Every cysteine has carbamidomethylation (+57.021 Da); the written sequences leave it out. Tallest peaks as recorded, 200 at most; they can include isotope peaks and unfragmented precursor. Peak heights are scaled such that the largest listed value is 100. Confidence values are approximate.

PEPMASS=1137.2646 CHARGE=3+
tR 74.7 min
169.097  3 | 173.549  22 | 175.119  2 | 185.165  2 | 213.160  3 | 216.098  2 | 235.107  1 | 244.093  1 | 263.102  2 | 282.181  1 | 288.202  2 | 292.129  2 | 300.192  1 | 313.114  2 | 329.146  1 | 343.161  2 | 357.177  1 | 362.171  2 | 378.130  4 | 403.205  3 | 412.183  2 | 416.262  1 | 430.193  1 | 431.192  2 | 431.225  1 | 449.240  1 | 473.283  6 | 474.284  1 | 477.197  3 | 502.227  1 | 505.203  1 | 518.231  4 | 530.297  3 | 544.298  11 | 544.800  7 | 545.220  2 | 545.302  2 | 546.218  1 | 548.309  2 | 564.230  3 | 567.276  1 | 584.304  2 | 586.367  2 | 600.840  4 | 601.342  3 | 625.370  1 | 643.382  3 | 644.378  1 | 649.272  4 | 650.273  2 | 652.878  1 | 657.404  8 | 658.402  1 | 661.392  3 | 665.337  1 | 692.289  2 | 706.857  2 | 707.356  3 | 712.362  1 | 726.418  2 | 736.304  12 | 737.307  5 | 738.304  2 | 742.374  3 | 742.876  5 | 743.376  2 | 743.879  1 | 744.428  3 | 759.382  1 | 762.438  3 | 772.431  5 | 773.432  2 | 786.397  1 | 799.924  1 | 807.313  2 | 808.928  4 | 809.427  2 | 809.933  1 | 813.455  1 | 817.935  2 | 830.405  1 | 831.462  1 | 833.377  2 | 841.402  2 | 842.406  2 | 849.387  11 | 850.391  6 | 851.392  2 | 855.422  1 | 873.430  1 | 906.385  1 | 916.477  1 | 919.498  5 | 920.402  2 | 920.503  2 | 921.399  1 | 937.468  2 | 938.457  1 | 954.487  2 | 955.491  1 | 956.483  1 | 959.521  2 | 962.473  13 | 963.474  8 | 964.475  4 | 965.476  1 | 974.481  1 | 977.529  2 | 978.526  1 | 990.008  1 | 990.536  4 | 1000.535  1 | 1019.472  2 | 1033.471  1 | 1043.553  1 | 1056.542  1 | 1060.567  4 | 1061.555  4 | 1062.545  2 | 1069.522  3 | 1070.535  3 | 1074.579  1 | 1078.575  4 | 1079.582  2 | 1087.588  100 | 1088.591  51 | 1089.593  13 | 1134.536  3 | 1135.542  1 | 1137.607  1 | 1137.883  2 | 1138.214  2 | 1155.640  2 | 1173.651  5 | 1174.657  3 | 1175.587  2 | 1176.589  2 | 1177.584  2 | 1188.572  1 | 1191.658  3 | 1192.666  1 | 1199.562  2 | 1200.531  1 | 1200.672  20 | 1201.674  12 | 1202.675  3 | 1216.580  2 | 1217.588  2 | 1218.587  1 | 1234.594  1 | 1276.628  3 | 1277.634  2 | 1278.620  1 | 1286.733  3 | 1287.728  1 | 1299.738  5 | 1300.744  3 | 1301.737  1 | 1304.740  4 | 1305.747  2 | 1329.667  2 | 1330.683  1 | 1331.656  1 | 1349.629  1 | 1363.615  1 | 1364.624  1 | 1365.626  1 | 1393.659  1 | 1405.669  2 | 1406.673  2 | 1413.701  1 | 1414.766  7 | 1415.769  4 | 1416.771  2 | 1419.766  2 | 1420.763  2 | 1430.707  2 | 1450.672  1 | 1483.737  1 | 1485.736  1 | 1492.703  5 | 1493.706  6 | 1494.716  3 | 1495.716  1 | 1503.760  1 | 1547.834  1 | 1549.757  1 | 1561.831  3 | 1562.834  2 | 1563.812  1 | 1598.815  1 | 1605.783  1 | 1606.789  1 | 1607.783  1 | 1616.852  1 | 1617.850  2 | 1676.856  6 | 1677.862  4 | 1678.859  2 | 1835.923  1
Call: VLSFTLTSQTLLDQSVDFDVLPAFDALGQLR (99%)
Backbone bonds with an ion: 26 of 30
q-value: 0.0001
Taxon: Mus musculus
Residues whose order the peaks leave open: V1-L2, F4-T5, S8-Q9, S15-V16
Fragment matches:
mz,ion
169.10,int PA
175.12,y1
185.17,a2
213.16,b2
216.10,int SQ
235.11,int SF
244.09,int DQ
263.10,int DF
282.18,b3-H2O
288.20,y2
300.19,b3
357.18,int LDQ
362.17,int VDF
378.13,int DFD
416.26,y3
430.19,int DQSV
431.19,int PAFD
449.24,int LSFT
473.28,y4
474.28,y4 M+1
477.20,int VDFD
502.23,int PAFDA
530.30,b5-H2O
544.30,y10++
544.80,y10++ M+1
545.30,y10++ M+2
548.31,b5
586.37,y5
600.84,y11++
601.34,y11++ M+1
643.38,b6-H2O
657.40,y6
658.40,y6 M+1
661.39,b6
744.43,b7-H2O
762.44,b7
772.43,y7
773.43,y7 M+1
831.46,b8-H2O
919.50,y8
920.50,y8 M+1
959.52,b9-H2O
977.53,b9
978.53,b9 M+1
990.54,y9
1060.57,b10-H2O
1061.56,b10-NH3
1078.58,b10
1079.58,b10 M+1
1087.59,y10
1088.59,y10 M+1
1089.59,y10 M+2
1173.65,b11-H2O
1174.66,b11-H2O M+1
1191.66,b11
1192.67,b11 M+1
1200.67,y11
1201.67,y11 M+1
1202.68,y11 M+2
1286.73,b12-H2O
1287.73,b12-H2O M+1
1299.74,y12
1300.74,y12 M+1
1301.74,y12 M+2
1304.74,b12
1305.75,b12 M+1
1414.77,y13
1415.77,y13 M+1
1416.77,y13 M+2
1419.77,b13
1420.76,b13 M+1
1547.83,b14
1561.83,y14
1562.83,y14 M+1
1616.85,b15-H2O
1617.85,b15-H2O M+1
1676.86,y15
1677.86,y15 M+1
1678.86,y15 M+2

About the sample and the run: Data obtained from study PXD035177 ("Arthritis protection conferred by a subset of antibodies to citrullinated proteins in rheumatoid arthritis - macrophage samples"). organism=Mus musculus. The study tests whether monoclonal anti-citrullinated protein antibodies from rheumatoid arthritis patients are pathogenic or protective in mouse arthritis models. For this dataset, proteins from LPS-stimulated mouse macrophages were immunoprecipitated with biotinylated monoclonal antibodies (E4, the L2 antibody and the E4 mutant) to compare which proteins each antibody binds. Conditions of this sample: material: macrophage protein extract; treatment: LPS stimulation overnight; dose: 500 ng/ml LPS; extract: immunoprecipitation with biotinylated monoclonal antibody. The proteins had been digested by trypsin. Recorded with HCD fragmentation (instrument: Orbitrap Fusion Lumos).